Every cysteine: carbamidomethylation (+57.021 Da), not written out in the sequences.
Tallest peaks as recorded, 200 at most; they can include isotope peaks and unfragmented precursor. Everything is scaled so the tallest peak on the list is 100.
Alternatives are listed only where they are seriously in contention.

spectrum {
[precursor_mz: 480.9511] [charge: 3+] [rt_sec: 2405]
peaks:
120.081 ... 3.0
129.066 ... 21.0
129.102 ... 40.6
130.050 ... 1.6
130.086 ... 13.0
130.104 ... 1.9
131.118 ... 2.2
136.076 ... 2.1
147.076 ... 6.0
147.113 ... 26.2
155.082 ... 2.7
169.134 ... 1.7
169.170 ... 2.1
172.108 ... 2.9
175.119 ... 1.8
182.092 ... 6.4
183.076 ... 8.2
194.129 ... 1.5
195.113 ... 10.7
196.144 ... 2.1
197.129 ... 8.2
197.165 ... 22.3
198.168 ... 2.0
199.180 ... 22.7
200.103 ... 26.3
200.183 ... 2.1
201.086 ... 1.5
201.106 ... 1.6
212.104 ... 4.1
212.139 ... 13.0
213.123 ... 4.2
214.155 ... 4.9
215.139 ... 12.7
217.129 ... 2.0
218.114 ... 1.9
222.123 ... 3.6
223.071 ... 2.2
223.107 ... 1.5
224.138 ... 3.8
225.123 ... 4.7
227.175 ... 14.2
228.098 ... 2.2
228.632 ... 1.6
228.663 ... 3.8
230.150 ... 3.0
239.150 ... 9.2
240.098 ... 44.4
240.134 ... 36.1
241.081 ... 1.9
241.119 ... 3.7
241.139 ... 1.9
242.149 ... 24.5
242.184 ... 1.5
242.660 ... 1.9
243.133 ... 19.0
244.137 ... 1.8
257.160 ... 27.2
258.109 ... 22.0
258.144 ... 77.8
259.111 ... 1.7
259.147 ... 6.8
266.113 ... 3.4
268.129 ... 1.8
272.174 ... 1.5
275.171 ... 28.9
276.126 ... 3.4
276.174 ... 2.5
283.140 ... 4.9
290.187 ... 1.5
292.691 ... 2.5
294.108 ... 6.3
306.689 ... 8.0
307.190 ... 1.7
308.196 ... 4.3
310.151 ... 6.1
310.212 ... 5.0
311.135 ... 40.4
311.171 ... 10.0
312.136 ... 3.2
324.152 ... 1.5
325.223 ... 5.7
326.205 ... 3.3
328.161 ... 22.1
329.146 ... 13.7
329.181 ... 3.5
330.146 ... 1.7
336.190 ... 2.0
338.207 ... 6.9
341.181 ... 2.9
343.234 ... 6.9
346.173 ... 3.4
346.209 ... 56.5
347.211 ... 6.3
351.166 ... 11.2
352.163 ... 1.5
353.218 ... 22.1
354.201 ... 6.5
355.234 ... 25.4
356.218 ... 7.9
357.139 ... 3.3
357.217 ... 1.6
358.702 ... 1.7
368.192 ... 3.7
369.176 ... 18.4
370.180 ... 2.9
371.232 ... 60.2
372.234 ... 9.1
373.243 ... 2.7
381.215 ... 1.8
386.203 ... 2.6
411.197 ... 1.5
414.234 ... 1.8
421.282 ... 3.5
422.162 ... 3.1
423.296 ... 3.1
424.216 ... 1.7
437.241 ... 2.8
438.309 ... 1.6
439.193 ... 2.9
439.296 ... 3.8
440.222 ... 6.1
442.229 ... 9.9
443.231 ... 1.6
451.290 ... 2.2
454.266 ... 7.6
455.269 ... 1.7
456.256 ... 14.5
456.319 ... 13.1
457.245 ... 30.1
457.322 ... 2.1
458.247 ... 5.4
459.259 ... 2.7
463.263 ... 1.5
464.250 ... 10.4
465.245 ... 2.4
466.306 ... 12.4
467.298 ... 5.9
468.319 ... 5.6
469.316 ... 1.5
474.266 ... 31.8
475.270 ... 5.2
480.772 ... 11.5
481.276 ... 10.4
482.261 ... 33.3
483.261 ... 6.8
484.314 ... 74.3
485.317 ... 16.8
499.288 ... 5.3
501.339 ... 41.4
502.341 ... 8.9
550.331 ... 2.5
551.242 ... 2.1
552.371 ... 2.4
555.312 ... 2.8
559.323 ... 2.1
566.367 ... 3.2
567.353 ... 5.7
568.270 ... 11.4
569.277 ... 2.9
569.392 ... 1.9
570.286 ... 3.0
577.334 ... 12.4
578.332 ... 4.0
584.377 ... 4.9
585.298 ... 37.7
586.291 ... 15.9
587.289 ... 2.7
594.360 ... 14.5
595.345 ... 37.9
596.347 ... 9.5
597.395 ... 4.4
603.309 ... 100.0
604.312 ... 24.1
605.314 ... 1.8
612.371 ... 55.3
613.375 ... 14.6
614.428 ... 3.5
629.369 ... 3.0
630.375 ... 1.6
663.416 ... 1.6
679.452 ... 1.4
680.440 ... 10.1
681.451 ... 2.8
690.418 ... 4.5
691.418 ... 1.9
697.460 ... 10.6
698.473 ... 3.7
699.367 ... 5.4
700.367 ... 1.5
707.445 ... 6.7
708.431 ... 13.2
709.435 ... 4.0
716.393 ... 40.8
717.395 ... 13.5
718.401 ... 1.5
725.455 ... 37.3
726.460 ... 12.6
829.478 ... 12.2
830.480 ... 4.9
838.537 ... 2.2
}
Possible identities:
1. KELLQLIEQAQK | 98%
Share of listed intensity explained: 72% | Bond coverage: 10 of 11 | Observed mass: 1439.831 Da
Assignments: 129.102 y_1-H2O, 130.086 y_1-NH3, 130.104 y_1-H2O iso1, 147.113 y_1, 172.108 int(QA-CO), 199.180 int(LL-CO), 200.103 int(QA), 200.183 int(LL-CO) iso1, 201.106 int(QA) iso1, 214.155 int(LQ-CO), 215.139 int(EL-CO), 225.123 int(EL-H2O), 227.175 int(LL), 230.150 a_2, 240.098 int(EQ-H2O), 240.134 b_2-H2O, 241.119 b_2-NH3, 241.139 b_2-H2O iso1, 242.149 int(LQ), 242.660 b_4++, 243.133 int(EL), 244.137 int(EL) iso1, 257.160 y_2-H2O, 258.109 int(EQ), 258.144 b_2, 259.111 int(EQ) iso1, 259.147 b_2 iso1, 275.171 y_2, 276.174 y_2 iso1, 306.689 b_5++, 307.190 b_5++ iso1, 311.135 int(EQA-H2O), 312.136 int(EQA-H2O) iso1, 328.161 int(QAQ), 329.146 int(EQA), 329.181 y_3-NH3, 330.146 int(EQA) iso1, 338.207 int(ELL-H2O), 343.234 a_3, 346.209 y_3, 347.211 y_3 iso1, 353.218 b_3-H2O, 354.201 b_3-NH3, 355.234 int(LLQ), 356.218 int(ELL), 358.702 y_6++, 371.232 b_3, 372.234 b_3 iso1, 442.229 int(IEQA), 443.231 int(IEQA) iso1, 456.256 y_4-H2O, 456.319 a_4, 457.245 y_4-NH3, 457.322 a_4 iso1, 458.247 y_4-NH3 iso1, 466.306 b_4-H2O, 468.319 int(LLQL), 474.266 y_4, 475.270 y_4 iso1, 484.314 b_4, 485.317 b_4 iso1, 584.377 a_5, 585.298 y_5-H2O, 594.360 b_5-H2O, 595.345 b_5-NH3, 596.347 b_5-NH3 iso1, 603.309 y_5, 604.312 y_5 iso1, 605.314 y_5 iso2, 612.371 b_5, 613.375 b_5 iso1, 697.460 a_6, 699.367 y_6-NH3, 700.367 y_6-NH3 iso1, 707.445 b_6-H2O, 708.431 b_6-NH3, 709.435 b_6-NH3 iso1, 716.393 y_6, 717.395 y_6 iso1, 718.401 y_6 iso2, 725.455 b_6, 726.460 b_6 iso1, 829.478 y_7, 830.480 y_7 iso1, 838.537 b_7

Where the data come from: Recorded for this sample: run type: standard. Peptides were fragmented with HCD. The peptides are synthetic standards.